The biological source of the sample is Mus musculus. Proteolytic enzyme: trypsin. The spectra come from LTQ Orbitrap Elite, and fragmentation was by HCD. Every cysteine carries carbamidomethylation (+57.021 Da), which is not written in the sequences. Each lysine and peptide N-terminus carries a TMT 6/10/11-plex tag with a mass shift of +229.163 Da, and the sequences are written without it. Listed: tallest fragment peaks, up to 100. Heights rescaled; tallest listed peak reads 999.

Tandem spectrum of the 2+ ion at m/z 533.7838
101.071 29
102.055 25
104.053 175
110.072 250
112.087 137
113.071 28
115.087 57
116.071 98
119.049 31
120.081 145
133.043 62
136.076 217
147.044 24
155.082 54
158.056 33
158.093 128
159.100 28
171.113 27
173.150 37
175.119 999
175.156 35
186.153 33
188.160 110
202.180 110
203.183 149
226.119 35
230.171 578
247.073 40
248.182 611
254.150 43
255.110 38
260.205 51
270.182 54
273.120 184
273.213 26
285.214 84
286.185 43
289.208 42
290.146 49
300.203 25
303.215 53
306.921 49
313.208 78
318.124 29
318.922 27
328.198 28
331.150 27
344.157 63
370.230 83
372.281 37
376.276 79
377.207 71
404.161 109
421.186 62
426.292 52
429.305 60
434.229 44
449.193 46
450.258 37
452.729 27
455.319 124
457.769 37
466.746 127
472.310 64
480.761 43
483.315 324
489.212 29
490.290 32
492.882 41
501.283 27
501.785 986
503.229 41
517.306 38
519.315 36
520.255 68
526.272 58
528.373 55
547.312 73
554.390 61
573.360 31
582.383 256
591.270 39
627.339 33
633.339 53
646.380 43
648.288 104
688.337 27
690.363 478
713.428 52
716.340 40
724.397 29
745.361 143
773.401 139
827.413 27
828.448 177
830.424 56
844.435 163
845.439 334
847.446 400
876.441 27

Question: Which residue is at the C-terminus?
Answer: Arginine, symbol R.

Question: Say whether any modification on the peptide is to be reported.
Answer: Yes, the peptide has oxidation on M1.

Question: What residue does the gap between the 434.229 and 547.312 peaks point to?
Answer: The distance between the peaks is 113.083, which fits the residue mass of leucine or isoleucine (L/I), 113.084.

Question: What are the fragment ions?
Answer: {"M immonium": 104.05, "R-17 immonium": 112.09, "y1-17": 158.09, "y1": 175.12, "whole tag": 230.17, "int. GLV": 270.18, "y2-17": 273.12, "y2": 290.15, "b2-64": 370.23, "b1": 377.21, "y3-17": 404.16, "y3": 421.19, "b2": 434.23, "b3-64": 483.32, "precursor-64^2+": 501.79, "y4-17": 503.23, "a3": 519.32, "y4": 520.26, "b3": 547.31, "b4-64": 582.38, "y5": 633.34, "b4": 646.38, "y6": 690.36, "b5-64": 713.43, "b6-64": 828.45}

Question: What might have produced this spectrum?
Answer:
#1 M[+15.9949]GLVMDR | 0.99

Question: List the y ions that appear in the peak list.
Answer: y1, y2, y3, y4, y5 and y6.

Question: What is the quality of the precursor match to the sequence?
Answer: The calculated m/z comes out at 533.7830, for an error of +1.6 ppm.